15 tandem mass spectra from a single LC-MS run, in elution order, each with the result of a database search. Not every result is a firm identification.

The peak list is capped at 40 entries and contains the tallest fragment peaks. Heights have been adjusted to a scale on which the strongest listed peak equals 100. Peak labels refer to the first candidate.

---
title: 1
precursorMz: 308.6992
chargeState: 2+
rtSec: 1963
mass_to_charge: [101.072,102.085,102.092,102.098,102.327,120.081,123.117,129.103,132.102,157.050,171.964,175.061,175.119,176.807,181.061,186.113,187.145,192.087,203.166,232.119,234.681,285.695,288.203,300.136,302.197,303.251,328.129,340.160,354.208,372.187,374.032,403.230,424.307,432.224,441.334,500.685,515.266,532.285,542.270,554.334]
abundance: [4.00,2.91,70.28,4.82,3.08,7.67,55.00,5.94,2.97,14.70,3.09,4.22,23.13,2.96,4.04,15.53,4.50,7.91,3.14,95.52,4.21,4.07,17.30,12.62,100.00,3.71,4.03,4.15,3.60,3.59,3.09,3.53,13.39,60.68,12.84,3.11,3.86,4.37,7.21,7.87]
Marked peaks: no ion series assigned
Shortlist: not identified
Precursor neutral mass: 615.384 Da

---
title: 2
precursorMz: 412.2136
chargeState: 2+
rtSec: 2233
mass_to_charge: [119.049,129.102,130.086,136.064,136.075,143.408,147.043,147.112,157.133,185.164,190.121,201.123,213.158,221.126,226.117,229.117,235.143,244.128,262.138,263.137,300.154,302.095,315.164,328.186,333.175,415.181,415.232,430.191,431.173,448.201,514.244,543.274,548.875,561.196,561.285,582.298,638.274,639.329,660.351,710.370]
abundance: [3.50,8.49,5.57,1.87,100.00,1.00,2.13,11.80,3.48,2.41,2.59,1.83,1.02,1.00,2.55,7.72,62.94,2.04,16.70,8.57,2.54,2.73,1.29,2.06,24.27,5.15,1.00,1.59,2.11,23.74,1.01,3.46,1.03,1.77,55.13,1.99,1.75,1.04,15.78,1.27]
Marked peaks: [(147.112, "y1 +K"), (262.138, "y2 +D"), (333.175, "y3 +A"), (448.201, "y4 +D"), (561.285, "y5 +I"), (660.351, "y6 +V"), (263.137, "b2 +YV"), (129.102, "y1-18"), (130.086, "y1-17"), (244.128, "y2-18"), (315.164, "y3-18"), (430.191, "y4-18"), (431.173, "y4-17"), (543.274, "y5-18"), (235.143, "a2"), (185.164, "internal VI-28"), (201.123, "internal ID-28"), (213.158, "internal VI"), (229.117, "internal ID"), (300.154, "internal IDA"), (302.095, "internal DAD"), (328.186, "internal VID"), (415.181, "internal IDAD"), (136.075, "imm(Y)")]
Shortlist:
* YVIDADK (confident)
Mods: none; Elemental formula: C37H58N8O13; Mass error: +0.4 ppm; Intensity explained: 93%; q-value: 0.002; Protein: Ferredoxin (GXM18_22610, A0ABX6JHA4); Position in protein: 31-37; Precursor neutral mass: 822.413 Da

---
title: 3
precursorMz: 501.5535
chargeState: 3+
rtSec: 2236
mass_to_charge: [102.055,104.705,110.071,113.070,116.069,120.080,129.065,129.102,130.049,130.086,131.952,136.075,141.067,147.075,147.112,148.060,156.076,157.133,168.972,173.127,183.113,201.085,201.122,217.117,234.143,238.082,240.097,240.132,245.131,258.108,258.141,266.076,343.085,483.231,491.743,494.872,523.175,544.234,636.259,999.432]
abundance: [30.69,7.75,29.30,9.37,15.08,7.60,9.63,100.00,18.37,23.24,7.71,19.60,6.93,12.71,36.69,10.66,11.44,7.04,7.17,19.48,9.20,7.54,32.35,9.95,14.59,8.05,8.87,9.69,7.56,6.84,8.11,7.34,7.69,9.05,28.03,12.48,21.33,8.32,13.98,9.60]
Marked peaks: no ion series assigned
Shortlist: no reliable match
Precursor neutral mass: 1501.639 Da

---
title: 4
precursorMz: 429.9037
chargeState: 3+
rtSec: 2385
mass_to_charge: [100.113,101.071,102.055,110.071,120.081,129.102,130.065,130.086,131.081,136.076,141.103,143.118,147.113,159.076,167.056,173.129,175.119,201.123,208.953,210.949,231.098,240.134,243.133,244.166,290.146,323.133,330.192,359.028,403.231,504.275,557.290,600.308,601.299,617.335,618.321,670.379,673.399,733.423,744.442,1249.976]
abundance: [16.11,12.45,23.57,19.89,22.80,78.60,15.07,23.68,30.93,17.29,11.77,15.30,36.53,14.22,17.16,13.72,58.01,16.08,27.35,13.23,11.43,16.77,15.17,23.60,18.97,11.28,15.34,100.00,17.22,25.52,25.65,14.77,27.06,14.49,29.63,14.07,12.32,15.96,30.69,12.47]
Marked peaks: [(175.119, "y1 +R"), (290.146, "y2 +D"), (403.231, "y3 +I"), (504.275, "y4 +T"), (618.321, "y5 +N"), (557.290, "b5"), (670.379, "b6 +L"), (600.308, "y5-18"), (601.299, "y5-17"), (102.055, "imm(E)")]
Shortlist:
* KIEEGLNTIDR (probable)
Mods: none; Elemental formula: C54H94N16O20; Mass error: +4.8 ppm; Intensity explained: 27%; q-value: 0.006; Protein: MBL fold metallo-hydrolase (GXM18_00650, A0ABX6J222); Position in protein: 34-44; Precursor neutral mass: 1286.689 Da

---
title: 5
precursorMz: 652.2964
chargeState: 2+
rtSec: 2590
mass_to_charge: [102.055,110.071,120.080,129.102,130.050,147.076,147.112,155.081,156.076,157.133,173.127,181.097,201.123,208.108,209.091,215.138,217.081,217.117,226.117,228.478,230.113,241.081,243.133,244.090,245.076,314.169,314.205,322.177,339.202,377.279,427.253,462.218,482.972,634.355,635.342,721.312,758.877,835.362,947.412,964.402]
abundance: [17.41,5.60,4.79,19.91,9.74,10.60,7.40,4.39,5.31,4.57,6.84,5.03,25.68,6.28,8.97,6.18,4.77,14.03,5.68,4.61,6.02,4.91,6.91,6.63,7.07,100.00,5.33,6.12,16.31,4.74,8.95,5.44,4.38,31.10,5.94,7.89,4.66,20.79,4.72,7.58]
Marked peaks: [(147.112, "y1 +K"), (462.218, "y4 +EAD"), (721.312, "y6 +MQ"), (835.362, "y7 +N"), (964.402, "y8 +E"), (129.102, "y1-18"), (209.091, "b2-18"), (322.177, "b3-18"), (102.055, "a1")]
Shortlist:
* EPLENMQEADK (probable)
Mods: none; Elemental formula: C53H86N14O22S; Mass error: +1.6 ppm; Intensity explained: 23%; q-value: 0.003; Protein: N-acetylneuraminate lyase (GXM18_15270, A0ABX6J9E9); Position in protein: 280-290; Precursor neutral mass: 1302.578 Da

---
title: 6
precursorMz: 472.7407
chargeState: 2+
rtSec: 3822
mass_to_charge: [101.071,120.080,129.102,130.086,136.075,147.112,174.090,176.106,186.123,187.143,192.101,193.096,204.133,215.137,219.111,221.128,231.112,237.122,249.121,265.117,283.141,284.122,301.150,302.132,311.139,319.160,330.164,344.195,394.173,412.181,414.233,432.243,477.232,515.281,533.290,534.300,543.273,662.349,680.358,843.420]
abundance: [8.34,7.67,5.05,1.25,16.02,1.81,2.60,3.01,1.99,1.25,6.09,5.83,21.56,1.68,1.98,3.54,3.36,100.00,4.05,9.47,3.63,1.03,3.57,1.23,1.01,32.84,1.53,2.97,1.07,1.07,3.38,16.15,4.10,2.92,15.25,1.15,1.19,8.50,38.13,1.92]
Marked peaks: [(147.112, "y1 +K"), (204.133, "y2 +G"), (533.290, "y5 +VET"), (311.139, "b2 +FY"), (412.181, "b3 +T"), (129.102, "y1-18"), (130.086, "y1-17"), (186.123, "y2-18"), (515.281, "y5-18"), (394.173, "b3-18"), (283.141, "a2"), (330.164, "internal TVE"), (120.080, "imm(F)"), (136.075, "imm(Y)")]
Shortlist:
* FYTVETGK (likely)
Precursor neutral mass: 943.467 Da

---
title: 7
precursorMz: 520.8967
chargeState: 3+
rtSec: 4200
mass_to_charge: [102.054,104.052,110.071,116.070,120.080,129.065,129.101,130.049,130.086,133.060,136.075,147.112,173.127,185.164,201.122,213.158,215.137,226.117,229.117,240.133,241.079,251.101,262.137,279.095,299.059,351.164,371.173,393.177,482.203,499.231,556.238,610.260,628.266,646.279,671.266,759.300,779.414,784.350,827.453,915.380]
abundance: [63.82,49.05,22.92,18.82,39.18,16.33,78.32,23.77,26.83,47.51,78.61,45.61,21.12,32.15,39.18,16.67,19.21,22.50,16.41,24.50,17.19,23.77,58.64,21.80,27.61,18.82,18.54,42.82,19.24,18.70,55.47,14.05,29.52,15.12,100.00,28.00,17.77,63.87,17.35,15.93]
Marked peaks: [(147.112, "y1 +K"), (262.137, "y2 +D"), (393.177, "y3 +M"), (556.238, "y4 +Y"), (671.266, "y5 +D"), (784.350, "y6 +L"), (915.380, "y7 +M"), (646.279, "b5"), (129.101, "y1-18"), (130.086, "y1-17"), (240.133, "b2-18"), (371.173, "b3-18"), (499.231, "b4-18"), (628.266, "b5-18"), (759.300, "b6-18"), (102.054, "a1"), (201.122, "internal LD-28"), (229.117, "internal LD"), (251.101, "internal DY-28"), (279.095, "internal DY"), (104.052, "imm(M)"), (136.075, "imm(Y)")]
Shortlist:
* EKMQEMLDYMDK (confident)
Mods: none; Elemental formula: C65H105N15O23S3; Mass error: +0.8 ppm; Intensity explained: 69%; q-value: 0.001; Protein: Aspartyl/glutamyl-tRNA(Asn/Gln) amidotransferase subunit C (gatC, A0ABX6J8X1); Position in protein: 32-43; Precursor neutral mass: 1559.668 Da

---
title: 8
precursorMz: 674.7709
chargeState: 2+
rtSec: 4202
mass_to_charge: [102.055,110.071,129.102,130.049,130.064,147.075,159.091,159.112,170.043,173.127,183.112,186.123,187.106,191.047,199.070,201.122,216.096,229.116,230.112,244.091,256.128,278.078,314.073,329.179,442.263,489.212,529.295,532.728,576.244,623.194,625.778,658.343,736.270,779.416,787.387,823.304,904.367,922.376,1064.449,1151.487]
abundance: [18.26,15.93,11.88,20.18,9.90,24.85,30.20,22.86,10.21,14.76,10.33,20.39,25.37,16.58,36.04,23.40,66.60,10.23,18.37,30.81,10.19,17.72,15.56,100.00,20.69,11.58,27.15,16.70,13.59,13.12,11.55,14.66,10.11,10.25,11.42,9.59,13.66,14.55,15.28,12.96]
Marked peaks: no ion series assigned
Shortlist: no peptide assigned
Precursor neutral mass: 1347.527 Da

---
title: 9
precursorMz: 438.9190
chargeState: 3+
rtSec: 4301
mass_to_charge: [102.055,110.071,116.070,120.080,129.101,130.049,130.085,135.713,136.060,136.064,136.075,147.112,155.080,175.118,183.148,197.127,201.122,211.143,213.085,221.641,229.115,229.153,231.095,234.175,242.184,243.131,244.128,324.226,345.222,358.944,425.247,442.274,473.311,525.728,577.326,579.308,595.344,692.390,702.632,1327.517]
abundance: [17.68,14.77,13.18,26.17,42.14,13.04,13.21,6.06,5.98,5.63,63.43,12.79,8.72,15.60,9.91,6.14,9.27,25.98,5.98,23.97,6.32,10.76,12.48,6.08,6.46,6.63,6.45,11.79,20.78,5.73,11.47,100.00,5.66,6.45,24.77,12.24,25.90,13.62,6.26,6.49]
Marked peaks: [(175.118, "y1 +R"), (345.222, "y3 +GL"), (442.274, "y4 +P"), (221.641, "y4^2+"), (425.247, "y4-17"), (595.344, "b5-18"), (692.390, "b6-18"), (102.055, "a1"), (231.095, "a2"), (155.080, "internal PG"), (183.148, "internal LP-28"), (211.143, "internal LP"), (242.184, "internal IK"), (136.075, "imm(Y)")]
Shortlist:
* EEIKLPYPGLR (possible)
Precursor neutral mass: 1313.735 Da

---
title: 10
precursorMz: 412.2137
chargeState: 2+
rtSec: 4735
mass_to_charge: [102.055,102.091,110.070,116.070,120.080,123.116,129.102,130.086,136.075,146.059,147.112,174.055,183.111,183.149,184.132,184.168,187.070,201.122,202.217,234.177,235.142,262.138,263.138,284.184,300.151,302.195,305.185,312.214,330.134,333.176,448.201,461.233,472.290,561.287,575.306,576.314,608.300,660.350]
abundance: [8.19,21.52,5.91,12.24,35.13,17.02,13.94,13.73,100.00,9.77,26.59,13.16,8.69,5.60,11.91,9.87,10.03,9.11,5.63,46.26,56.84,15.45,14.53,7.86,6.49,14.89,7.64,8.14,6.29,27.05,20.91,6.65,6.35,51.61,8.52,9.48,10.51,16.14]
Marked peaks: [(147.112, "y1 +K"), (262.138, "y2 +D"), (333.176, "y3 +A"), (448.201, "y4 +D"), (561.287, "y5 +I"), (660.350, "y6 +V"), (263.138, "b2 +YV"), (129.102, "y1-18"), (130.086, "y1-17"), (235.142, "a2"), (187.070, "internal DA"), (136.075, "imm(Y)")]
Shortlist:
* YVIDADK (confident)
Mods: none; Elemental formula: C37H58N8O13; Mass error: +0.6 ppm; Intensity explained: 54%; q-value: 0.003; Protein: Ferredoxin (GXM18_22610, A0ABX6JHA4); Position in protein: 31-37; Precursor neutral mass: 822.413 Da

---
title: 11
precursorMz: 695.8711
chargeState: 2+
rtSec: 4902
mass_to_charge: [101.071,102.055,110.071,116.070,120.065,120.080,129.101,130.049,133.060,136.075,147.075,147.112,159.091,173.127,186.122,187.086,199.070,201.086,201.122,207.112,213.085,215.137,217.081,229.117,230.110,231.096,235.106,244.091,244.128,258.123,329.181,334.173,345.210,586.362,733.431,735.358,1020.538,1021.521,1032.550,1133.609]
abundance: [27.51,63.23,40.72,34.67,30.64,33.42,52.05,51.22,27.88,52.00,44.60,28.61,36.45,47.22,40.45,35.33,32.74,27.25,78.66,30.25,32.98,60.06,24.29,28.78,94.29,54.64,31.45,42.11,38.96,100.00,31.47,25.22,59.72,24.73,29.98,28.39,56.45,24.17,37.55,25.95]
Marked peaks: [(147.112, "y1 +K"), (345.210, "y3 +PT"), (1020.538, "y9"), (1133.609, "y10 +I"), (258.123, "b2 +AW"), (129.101, "y1-18"), (102.055, "imm(E)"), (136.075, "imm(Y)"), (159.091, "imm(W)")]
Shortlist:
* AWIYNGEVLPTK (likely)
Precursor neutral mass: 1389.728 Da

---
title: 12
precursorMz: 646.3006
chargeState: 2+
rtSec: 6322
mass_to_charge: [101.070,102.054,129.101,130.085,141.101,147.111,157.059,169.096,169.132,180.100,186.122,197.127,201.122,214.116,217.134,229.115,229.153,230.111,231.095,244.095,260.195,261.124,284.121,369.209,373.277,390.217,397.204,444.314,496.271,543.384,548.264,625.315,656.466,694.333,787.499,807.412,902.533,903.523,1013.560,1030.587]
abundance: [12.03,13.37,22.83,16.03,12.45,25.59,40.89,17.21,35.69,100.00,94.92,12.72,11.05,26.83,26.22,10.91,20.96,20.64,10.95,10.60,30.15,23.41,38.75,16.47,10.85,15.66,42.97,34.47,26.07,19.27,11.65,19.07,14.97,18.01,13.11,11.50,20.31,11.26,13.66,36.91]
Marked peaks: no ion series assigned
Shortlist: no confident match
Precursor neutral mass: 1290.587 Da

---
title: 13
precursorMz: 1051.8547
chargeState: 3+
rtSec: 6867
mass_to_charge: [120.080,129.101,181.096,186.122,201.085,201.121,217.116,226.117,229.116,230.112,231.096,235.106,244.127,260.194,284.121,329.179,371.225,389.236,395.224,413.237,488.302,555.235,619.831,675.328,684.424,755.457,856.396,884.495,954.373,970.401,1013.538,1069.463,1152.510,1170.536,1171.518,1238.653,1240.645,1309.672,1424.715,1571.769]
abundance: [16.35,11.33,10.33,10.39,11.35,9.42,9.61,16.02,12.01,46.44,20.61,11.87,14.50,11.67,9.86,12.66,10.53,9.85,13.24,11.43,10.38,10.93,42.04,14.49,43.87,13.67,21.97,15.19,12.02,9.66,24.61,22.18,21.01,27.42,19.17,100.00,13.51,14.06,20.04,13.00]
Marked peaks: [(260.194, "y2 +IK"), (389.236, "y3 +E"), (488.302, "y4 +V"), (684.424, "y6 +PV"), (755.457, "y7 +A"), (884.495, "y8 +E"), (1013.538, "y9 +E"), (1238.653, "y11 +PQ"), (619.831, "y11^2+"), (1309.672, "y12 +A"), (1424.715, "y13 +D"), (1571.769, "y14 +F"), (970.401, "b8"), (1069.463, "b9 +V"), (1170.536, "b10 +T"), (129.101, "y1-18"), (371.225, "y3-18"), (1152.510, "b10-18"), (856.396, "b15-18^2+"), (201.085, "internal EA"), (201.121, "internal TV"), (226.117, "internal PQ"), (229.116, "internal VE"), (244.127, "internal KD"), (284.121, "internal DAP"), (413.237, "internal TPTL"), (555.235, "internal PQEEA"), (675.328, "internal PTLTFD"), (120.080, "imm(F)")]
Shortlist:
* SDEFKDFTVTPTLTFDAPQEEAPVVEIK (probable)
Mods: none; Elemental formula: C143H217N31O49; Mass error: -0.6 ppm; Intensity explained: 76%; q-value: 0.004; Protein: Toxic anion resistance protein (GXM18_20860, A0ABX6JC48); Position in protein: 2-29; Precursor neutral mass: 3152.542 Da

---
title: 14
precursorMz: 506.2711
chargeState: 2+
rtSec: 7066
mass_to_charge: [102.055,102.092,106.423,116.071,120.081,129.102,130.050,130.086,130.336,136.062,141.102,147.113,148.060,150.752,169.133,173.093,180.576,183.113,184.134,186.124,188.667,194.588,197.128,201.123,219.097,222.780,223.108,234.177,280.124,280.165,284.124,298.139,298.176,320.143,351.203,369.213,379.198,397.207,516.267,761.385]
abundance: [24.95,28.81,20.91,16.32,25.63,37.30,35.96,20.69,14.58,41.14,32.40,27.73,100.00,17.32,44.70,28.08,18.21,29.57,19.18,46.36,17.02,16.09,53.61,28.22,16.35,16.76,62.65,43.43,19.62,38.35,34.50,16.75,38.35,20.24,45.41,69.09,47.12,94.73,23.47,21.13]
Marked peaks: [(148.060, "y1 +E"), (219.097, "y2 +A"), (320.143, "y3 +T"), (516.267, "y5 +PV"), (298.139, "b3 +(pyro)-QVS"), (397.207, "b4 +V"), (130.050, "y1-18"), (379.198, "b4-18"), (183.113, "a2"), (369.213, "a4"), (280.165, "internal PVT-18"), (298.176, "internal PVT"), (102.055, "imm(E)")]
Shortlist:
* (pyro)-QVSVVPVTAE (probable)
Mods: cyclisation to pyroglutamate on the N-terminus; Elemental formula: C45H74N10O16; Mass error: -0.8 ppm; Intensity explained: 41%; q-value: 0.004; Protein: Large ribosomal subunit protein bL27 (rpmA, A0ABX6J331); Position in protein: 86-95; Precursor neutral mass: 1010.528 Da

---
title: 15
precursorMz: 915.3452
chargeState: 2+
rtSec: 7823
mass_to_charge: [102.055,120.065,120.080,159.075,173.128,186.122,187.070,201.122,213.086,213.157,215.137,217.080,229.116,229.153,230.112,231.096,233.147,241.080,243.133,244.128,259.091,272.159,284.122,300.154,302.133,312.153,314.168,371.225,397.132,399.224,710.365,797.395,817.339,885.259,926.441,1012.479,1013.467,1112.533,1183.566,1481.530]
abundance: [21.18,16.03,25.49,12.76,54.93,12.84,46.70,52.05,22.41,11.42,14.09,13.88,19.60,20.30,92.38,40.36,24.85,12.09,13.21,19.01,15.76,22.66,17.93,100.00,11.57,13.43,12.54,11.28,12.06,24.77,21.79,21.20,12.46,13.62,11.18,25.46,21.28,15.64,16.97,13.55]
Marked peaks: no ion series assigned
Shortlist: not identified
Precursor neutral mass: 1828.676 Da

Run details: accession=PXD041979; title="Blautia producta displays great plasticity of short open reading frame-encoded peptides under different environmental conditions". Source organism: Blautia producta ATCC 27340 = DSM 2950. Cells were lysed by freeze-thaw in guanidine buffer. Large proteins were depleted by ACN precipitation with NaCl/TFA (acidic) or TEAB (basic). Samples were trypsin-digested for bottom-up C18 nanoLC-MS/MS (Q Exactive Plus, DDA HCD) or run intact by top-down C4 LC-FAIMS-MS/MS (Orbitrap Fusion Lumos). Recorded for this sample: strain: DSM 2950; genome: CP039126; material: cells; time: exponential phase; medium: YCFA; extract: low-molecular-weight fraction, basic depletion (ACN/TEAB). Cleavage enzyme: trypsin. The fragmentation method was HCD.